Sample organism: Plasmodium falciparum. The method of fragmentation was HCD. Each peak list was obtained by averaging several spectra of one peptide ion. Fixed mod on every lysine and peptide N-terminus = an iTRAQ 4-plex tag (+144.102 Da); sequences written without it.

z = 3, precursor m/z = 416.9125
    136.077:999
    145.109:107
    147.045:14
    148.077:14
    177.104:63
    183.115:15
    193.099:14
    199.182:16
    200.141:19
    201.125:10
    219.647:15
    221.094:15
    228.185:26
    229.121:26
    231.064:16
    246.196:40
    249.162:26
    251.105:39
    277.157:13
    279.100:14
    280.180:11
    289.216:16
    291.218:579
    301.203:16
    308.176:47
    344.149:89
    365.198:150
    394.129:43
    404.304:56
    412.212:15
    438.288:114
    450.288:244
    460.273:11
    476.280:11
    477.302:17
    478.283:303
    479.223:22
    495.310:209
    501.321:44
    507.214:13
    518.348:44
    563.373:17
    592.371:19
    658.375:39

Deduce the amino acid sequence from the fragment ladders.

Precursor: m/z 416.9125; charge: 3+; neutral mass: 1247.716 Da.

The y ions, taken from the C-terminus, build up from water plus a proton (19.018):
y1 291.218: +272.200 = K(+144.10)
y2 438.288: +147.070 = F
y3 495.310: +57.022 = G
y4 658.375: +163.065 = Y
Subtracting the last y ion from MH+: 590.35 = a gap of unknown composition

b ions: N-terminus first, starting mass one proton (1.007):
b1 308.176: +307.169 = Y with the terminal +144.10
b2 365.198: +57.022 = G
b3 478.283: +113.085 = L/I

Given the precursor mass, the b ion at 478.283 and the y ion at 658.375 break bonds that are 113.07 apart: L/I

Result: YGIIYGFK, 1247.716 Da (calculated). Telling L from I takes more than these masses.

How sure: 0.99
Labelled peaks: 136.077 -> imm(Y) | 145.109 -> intact tag | 193.099 -> internal YG-CO | 219.647 -> y2²⁺ | 221.094 -> internal YG | 249.162 -> internal IY-CO | 277.157 -> internal IY | 280.180 -> a1 | 291.218 -> y1 | 308.176 -> b1 | 365.198 -> b2 | 438.288 -> y2 | 450.288 -> a3 | 460.273 -> b3-H2O | 477.302 -> y3-H2O | 478.283 -> b3 | 495.310 -> y3 | 658.375 -> y4